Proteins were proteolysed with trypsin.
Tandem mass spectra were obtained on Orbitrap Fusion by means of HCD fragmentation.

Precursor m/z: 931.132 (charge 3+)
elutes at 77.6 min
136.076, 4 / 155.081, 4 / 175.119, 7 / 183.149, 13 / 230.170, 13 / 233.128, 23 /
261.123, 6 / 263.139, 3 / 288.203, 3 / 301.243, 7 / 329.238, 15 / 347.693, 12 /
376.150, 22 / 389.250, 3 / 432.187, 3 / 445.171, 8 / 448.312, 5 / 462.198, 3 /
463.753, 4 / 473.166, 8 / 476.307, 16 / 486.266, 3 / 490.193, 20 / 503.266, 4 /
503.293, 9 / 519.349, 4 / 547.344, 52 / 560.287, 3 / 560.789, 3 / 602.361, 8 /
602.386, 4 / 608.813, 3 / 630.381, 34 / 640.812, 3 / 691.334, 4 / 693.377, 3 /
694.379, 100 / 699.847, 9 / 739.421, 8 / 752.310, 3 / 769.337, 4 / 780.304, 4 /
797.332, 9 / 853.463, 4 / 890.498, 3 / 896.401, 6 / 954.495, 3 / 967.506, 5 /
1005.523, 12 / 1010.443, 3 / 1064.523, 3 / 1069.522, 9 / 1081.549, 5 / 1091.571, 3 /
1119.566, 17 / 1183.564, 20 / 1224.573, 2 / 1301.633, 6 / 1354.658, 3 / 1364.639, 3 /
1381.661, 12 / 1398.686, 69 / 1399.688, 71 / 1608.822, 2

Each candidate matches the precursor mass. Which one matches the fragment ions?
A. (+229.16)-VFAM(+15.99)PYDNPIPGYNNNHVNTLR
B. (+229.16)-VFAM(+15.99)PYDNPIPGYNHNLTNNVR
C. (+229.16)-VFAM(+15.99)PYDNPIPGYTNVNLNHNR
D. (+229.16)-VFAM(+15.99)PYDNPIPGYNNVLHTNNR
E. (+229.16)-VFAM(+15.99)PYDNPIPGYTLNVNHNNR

Option A. In terms of matched b and y ions, the counts are 20 for A, 14 for B, 13 for C, 15 for D and 13 for E.

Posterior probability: 0.99
Peak annotations: 175.12 is y_1 +R, 288.20 is y_2 +L, 389.25 is y_3 +T, 503.29 is y_4 +N, 602.36 is y_5 +V, 739.42 is y_6 +H, 853.46 is y_7 +N, 967.51 is y_8 +N, 1081.55 is y_9 +N, 1301.63 is y_11 +GY, 1398.69 is y_12 +P, 699.85 is y_12^2, 1608.82 is y_14 +PI, 329.24 is b_1 +(+229.16)-V, 476.31 is b_2 +F, 547.34 is b_3 +A, 694.38 is b_4 +M(+15.99), 954.50 is b_6 +PY, 1069.52 is b_7 +D, 1183.56 is b_8 +N, 486.27 is y_4-NH3, 1064.52 is y_9-NH3, 1381.66 is y_12-NH3, 691.33 is y_12-NH3^2, 630.38 is b_4-CH4SO, 890.50 is b_6-CH4SO, 1005.52 is b_7-CH4SO, 1119.57 is b_8-CH4SO, 301.24 is a_1, 448.31 is a_2, 519.35 is a_3, 155.08 is internal-PG, 233.13 is internal-PY-CO, 261.12 is internal-PY, 376.15 is internal-PYD, 432.19 is internal-PGYN, 490.19 is internal-PYDN, 136.08 is immonium Y, 230.17 is tag ion, 1399.69 is y_12 M+1